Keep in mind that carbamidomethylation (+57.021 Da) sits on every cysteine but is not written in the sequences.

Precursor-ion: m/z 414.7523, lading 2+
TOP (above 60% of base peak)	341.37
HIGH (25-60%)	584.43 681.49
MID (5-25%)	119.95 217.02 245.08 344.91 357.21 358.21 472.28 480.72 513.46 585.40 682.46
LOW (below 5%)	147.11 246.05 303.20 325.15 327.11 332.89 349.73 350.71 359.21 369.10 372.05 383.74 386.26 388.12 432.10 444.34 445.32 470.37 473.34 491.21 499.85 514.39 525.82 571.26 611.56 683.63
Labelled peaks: 147.11 = y1 +K | 357.21 = y3 +PL | 470.37 = y4 +I | 584.43 = y5 +N | 681.49 = y6 +P | 341.37 = y6++ | 245.08 = b2 +FP | 359.21 = b3 +N | 472.28 = b4 +I | 682.46 = b6 +PL | 217.02 = a2 | 444.34 = a4 | 358.21 = y3 iso1 | 585.40 = y5 iso1 | 683.63 = b6 iso1
ID: FPNIPLK
Probability: 0.99
Calculated monoisotopic mass: 827.4905 Da | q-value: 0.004 | Protein match: VWFD domain-containing protein (MUC5ACL, A0A8V0ZTK4) | Location: 1380-1386 | Order not fixed by the main ion series: P5-L6

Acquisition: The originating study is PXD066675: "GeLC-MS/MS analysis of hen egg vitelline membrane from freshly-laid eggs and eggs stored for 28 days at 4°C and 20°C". The sample originates from Gallus gallus. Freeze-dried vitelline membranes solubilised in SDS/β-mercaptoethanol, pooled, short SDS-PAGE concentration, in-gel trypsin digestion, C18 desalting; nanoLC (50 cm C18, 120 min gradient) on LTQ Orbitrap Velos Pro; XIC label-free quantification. The sample: strain: Lohmann Tradition laying hens; material: egg vitelline membrane; time: 28 days storage; treatment: storage at 4 °C. Proteolysis: trypsin. MS used: LTQ Orbitrap Velos. The fragment scans are low resolution (about ±0.5 m/z).